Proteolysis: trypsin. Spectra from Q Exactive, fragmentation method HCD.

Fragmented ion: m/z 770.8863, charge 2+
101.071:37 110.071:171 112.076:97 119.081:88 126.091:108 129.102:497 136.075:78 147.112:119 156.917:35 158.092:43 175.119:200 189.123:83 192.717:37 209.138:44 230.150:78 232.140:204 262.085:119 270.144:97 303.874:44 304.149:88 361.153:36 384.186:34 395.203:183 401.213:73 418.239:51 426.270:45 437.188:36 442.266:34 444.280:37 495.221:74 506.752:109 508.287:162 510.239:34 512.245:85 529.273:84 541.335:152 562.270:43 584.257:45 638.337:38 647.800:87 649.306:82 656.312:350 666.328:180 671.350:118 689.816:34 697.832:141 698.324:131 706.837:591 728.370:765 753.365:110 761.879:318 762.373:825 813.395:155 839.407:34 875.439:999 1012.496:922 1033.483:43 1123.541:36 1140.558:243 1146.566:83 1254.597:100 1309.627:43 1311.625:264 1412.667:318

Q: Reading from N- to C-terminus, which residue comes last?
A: Residue: arginine (R).

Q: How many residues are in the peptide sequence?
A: Length: 13 residues.

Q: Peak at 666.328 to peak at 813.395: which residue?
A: The gap amounts to 147.067; the matching residue is phenylalanine (F) at residue mass 147.068.

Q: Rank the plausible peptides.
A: {"KTGNQHFGYLYGR": "secure"}

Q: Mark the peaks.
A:
175.119: y1 +R
232.140: y2 +G
395.203: y3 +Y
508.287: y4 +L
671.350: y5 +Y
728.370: y6 +G
875.439: y7 +F
1012.496: y8 +H
506.752: y8²⁺
1140.558: y9 +Q
1254.597: y10 +N
1311.625: y11 +G
656.312: y11²⁺
1412.667: y12 +T
706.837: y12²⁺
230.150: b2 +KT
401.213: b4 +GN
529.273: b5 +Q
666.328: b6 +H
813.395: b7 +F
1033.483: b9 +GY
1146.566: b10 +L
1309.627: b11 +Y
158.092: y1-NH3
562.270: y9-NH3²⁺
647.800: y11-NH3²⁺
697.832: y12-H2O²⁺
698.324: y12-NH3²⁺
270.144: b3-NH3
384.186: b4-NH3
512.245: b5-NH3
649.306: b6-NH3
638.337: a6
761.879: prec-H2O²⁺
762.373: prec-NH3²⁺
437.188: internal GNQH
101.071: Imm-Q
110.071: Imm-H
136.075: Imm-Y